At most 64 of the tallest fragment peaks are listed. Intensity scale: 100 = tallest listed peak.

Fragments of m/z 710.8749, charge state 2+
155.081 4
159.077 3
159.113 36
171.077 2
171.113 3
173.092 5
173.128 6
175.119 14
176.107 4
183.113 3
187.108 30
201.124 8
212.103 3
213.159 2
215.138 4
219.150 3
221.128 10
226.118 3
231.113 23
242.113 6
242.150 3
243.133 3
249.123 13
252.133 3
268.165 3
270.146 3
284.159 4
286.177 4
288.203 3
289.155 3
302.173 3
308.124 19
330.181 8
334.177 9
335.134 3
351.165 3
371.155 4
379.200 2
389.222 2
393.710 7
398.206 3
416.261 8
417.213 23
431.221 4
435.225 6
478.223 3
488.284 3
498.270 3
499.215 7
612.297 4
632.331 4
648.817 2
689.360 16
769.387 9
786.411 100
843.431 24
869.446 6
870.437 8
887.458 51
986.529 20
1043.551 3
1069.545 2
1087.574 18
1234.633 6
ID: SVFTVTPGSEQIR [almost certain, 99%]
Error: -0.4 ppm; Share of listed intensity explained: 78%; Species: Madurella mycetomatis; Observed mass: 1419.735 Da; Residues the ladder does not order: S1-V2, S9-E10
Labelled peaks: 175.119 = y1, 288.203 = y2, 416.261 = y3, 632.331 = y5, 689.360 = y6, 786.411 = y7, 393.710 = y7++, 887.458 = y8, 986.529 = y9, 1087.574 = y10, 1234.633 = y11, 187.108 = b2, 334.177 = b3, 435.225 = b4, 769.387 = y7-NH3, 869.446 = y8-H2O, 870.437 = y8-NH3, 417.213 = b4-H2O, 159.113 = a2, 155.081 = int. PG, 173.128 = int. TV-CO, 183.113 = int. TV-H2O, 201.124 = int. TV, 221.128 = int. FT-CO, 231.113 = int. FT-H2O, 242.113 = int. PGS, 242.150 = int. QI, 249.123 = int. FT, 284.159 = int. TVT-H2O, 302.173 = int. TVT, 371.155 = int. PGSE, 499.215 = int. PGSEQ, 612.297 = int. PGSEQI

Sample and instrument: Species sampled: Madurella mycetomatis. The sample: strain: MM55; material: mycelia; treatment: iron limitation; time: 7 days; medium: iron-deplete yeast nitrogen base with glucose and glutamine, pH 6.5; extract: SDS lysate, FASP tryptic digest. The proteins underwent trypsin digestion. Acquisition details: instrument Q Exactive, fragmentation HCD.